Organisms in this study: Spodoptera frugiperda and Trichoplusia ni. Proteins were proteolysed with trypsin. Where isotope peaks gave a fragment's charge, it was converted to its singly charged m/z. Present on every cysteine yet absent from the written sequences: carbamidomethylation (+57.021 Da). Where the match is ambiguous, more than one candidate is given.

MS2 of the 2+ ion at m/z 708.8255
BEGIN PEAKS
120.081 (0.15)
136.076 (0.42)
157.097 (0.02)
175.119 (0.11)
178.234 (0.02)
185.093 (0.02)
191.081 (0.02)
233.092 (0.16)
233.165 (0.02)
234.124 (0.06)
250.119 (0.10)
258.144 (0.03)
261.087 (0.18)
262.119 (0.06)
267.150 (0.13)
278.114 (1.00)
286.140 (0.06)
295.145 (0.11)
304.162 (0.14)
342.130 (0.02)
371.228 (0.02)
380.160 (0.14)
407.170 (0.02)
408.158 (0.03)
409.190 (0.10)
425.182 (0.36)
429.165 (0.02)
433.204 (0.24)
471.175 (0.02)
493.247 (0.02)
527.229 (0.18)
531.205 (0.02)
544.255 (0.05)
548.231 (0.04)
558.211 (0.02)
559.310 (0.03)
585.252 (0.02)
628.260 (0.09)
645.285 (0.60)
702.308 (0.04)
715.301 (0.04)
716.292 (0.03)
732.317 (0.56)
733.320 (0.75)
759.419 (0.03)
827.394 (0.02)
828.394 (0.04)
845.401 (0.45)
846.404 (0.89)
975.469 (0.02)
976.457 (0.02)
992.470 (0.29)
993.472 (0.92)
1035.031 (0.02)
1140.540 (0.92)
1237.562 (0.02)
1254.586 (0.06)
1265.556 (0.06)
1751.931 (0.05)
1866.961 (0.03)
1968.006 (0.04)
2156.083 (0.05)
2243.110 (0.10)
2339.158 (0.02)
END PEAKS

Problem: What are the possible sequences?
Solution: YNFFLSPDEER, firm

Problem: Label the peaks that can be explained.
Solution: 120.081 = imm F | 136.076 = imm Y | 157.097 = int SP-CO | 175.119 = y(1)+ | 185.093 = int SP | 234.124 = int NF-CO | 250.119 = a(2)+ | 261.087 = b(2)-NH3+ | 262.119 = int NF | 267.150 = int FF-CO | 278.114 = b(2)+ | 295.145 = int FF | 304.162 = y(2)+ | 342.130 = int PDE | 407.170 = b(3)-H2O+ | 408.158 = b(3)-NH3+ | 409.190 = int NFF | 425.182 = b(3)+ | 429.165 = int SPDE | 433.204 = y(3)+ | 471.175 = int PDEE | 531.205 = y(4)-NH3+ | 548.231 = y(4)+ | 628.260 = y(5)-NH3+ | 645.285 = y(5)+ | 732.317 = y(6)+ | 827.394 = y(7)-H2O+ | 845.401 = y(7)+ | 992.470 = y(8)+

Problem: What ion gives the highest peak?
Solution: The ion b(2)+ gives the peak at m/z 278.114; it corresponds to the first 2 residues (YN), charge 1+.